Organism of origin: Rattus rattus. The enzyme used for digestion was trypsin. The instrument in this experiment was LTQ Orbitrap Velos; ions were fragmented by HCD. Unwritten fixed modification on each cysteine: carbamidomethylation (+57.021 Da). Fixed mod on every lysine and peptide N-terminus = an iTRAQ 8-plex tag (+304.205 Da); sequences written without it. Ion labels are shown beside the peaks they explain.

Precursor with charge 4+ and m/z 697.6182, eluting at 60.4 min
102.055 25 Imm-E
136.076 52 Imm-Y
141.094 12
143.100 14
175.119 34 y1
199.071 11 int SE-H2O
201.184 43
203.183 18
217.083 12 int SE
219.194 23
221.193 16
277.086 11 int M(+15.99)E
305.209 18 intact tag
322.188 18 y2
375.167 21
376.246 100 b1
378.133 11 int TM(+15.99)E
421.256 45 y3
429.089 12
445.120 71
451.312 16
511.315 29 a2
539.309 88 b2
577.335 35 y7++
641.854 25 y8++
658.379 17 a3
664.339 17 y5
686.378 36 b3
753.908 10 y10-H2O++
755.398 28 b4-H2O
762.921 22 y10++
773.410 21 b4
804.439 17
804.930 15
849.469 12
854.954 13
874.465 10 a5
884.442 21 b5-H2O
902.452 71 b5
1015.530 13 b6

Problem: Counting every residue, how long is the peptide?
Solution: A total of 18 residues.

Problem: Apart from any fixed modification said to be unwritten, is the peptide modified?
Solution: Yes. To report: oxidation on M8.

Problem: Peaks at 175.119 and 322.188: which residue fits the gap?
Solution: The separation is 147.069, consistent with phenylalanine (F) at residue mass 147.068.

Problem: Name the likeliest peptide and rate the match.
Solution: AYFSELTM(+15.99)ELEGKQDVFR
Confidence in the match: 0.99